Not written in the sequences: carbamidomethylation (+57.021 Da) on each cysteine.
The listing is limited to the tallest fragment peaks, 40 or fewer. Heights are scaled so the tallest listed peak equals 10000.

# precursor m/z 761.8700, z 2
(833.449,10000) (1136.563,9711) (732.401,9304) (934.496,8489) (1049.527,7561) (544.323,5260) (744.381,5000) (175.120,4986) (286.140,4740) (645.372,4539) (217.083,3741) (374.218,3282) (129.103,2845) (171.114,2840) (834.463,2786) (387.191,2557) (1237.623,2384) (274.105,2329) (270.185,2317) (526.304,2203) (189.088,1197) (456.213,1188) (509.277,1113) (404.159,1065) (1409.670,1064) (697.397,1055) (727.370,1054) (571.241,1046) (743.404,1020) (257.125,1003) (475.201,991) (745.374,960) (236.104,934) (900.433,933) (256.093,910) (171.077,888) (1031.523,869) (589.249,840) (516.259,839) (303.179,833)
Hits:
1. LGDTSDTTSTGLAQR - 0.99
Calculated monoisotopic mass: 1521.7271 Da | Precursor error: -1.1 ppm | Explained intensity: 78% | Taxon: Homo sapiens
Assigned peaks: 171.077 int TS-H2O; 171.114 b2+; 175.120 y1+; 189.088 int TS; 217.083 int DT; 256.093 int GDT-H2O; 274.105 int GDT; 286.140 b3+; 303.179 y2+; 374.218 y3+; 387.191 b4+; 456.213 b5-H2O+; 516.259 y10-H2O++; 544.323 y5+; 571.241 b6-H2O+; 589.249 b6+; 645.372 y6+; 732.401 y7+; 833.449 y8+; 934.496 y9+; 1031.523 y10-H2O+; 1049.527 y10+; 1136.563 y11+; 1237.623 y12+; 1409.670 y14+

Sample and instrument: The sample was prepared from Homo sapiens. Conditions of this sample: strain: HEK293T; material: cells; method: Q Exactive, data-dependent MS/MS. Fragmentation | HCD.